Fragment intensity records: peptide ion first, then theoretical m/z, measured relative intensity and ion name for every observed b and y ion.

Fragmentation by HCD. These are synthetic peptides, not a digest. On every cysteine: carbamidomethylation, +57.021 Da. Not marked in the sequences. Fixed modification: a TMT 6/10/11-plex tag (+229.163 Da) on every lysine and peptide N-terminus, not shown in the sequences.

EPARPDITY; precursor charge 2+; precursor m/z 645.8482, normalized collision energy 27
182.081 = 4 y1
283.129 = 9 y2
342.206 = 9 b4++
359.213 = 35 b1
448.245 = 100 b6++
456.266 = 1 b2
504.787 = 15 b7++
527.303 = 3 b3
555.311 = 16 b8++
608.293 = 5 y5
683.404 = 4 b4
835.431 = 2 y7
895.484 = 3 b6
932.484 = 50 y8
1008.568 = 2 b7

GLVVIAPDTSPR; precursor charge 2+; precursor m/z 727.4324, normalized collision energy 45
175.119 = 33 y1
272.172 = 35 y2
287.192 = 78 b1
359.204 = 11 y3
400.276 = 100 b2
460.251 = 88 y4
499.344 = 94 b3
575.278 = 2 y5
598.413 = 71 b4
672.331 = 6 y6
711.497 = 20 b5
743.368 = 4 y7
782.534 = 8 b6
856.452 = 3 y8
955.521 = 3 y9
1054.589 = 2 y10

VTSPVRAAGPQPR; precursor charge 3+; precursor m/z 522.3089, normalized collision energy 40
175.119 = 30 y1
249.145 = 5 y4++
272.172 = 24 y2
277.656 = 3 y5++
329.239 = 20 b1
400.230 = 4 y3
426.744 = 5 y8++
430.286 = 19 b2
435.274 = 19 b6++
470.793 = 3 b7++
476.278 = 1 y9++
497.283 = 16 y4
506.311 = 7 b8++
517.318 = 95 b3
524.804 = 8 y10++
534.822 = 100 b9++
554.305 = 36 y5
568.320 = 8 y11++
583.348 = 11 b10++
614.371 = 1 b4
618.844 = 26 y12++
625.342 = 43 y6
647.377 = 42 b11++
695.904 = 12 b12++
696.379 = 70 y7
713.440 = 16 b5
1068.636 = 2 b9
1135.633 = 3 y11
1236.681 = 1 y12

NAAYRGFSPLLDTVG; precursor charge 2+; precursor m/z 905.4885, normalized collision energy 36
175.108 = 9 y2
276.155 = 1 y3
344.213 = 13 b1
415.250 = 9 b2
486.287 = 9 b3
505.274 = 2 b7++
548.790 = 7 b8++
597.317 = 5 b9++
649.351 = 5 b4
653.859 = 27 b10++
710.401 = 13 b11++
714.403 = 1 y7
767.914 = 100 b12++
805.452 = 6 b5
818.438 = 18 b13++
867.972 = 2 b14++
1009.542 = 1 b7
1096.574 = 4 b8
1306.711 = 5 b10
1419.795 = 1 b11
1466.764 = 1 y14
1534.822 = 4 b12

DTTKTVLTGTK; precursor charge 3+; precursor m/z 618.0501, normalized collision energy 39
345.197 = 78 b1
376.276 = 80 y1
446.245 = 20 b2
452.779 = 40 b4++
477.323 = 16 y2
503.303 = 91 b5++
534.345 = 69 y3
547.292 = 13 b3
552.837 = 91 b6++
609.379 = 73 b7++
635.393 = 100 y4
659.903 = 24 b8++
688.414 = 13 b9++
703.953 = 13 y9++
738.937 = 11 b10++
748.477 = 84 y5
754.477 = 27 y10++
904.550 = 7 b4
948.593 = 27 y7
1005.598 = 9 b5
1104.667 = 7 b6
1217.751 = 7 b7

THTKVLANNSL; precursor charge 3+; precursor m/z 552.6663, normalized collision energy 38
110.071 = 2 imm. H
132.102 = 14 y1
219.134 = 25 y2
234.642 = 6 b2++
285.166 = 10 b3++
331.218 = 11 b1
333.177 = 2 y3
463.795 = 73 b4++
468.277 = 13 b2
513.329 = 100 b5++
569.871 = 90 b6++
605.390 = 65 b7++
662.411 = 87 b8++
719.433 = 42 b9++
762.949 = 5 b10++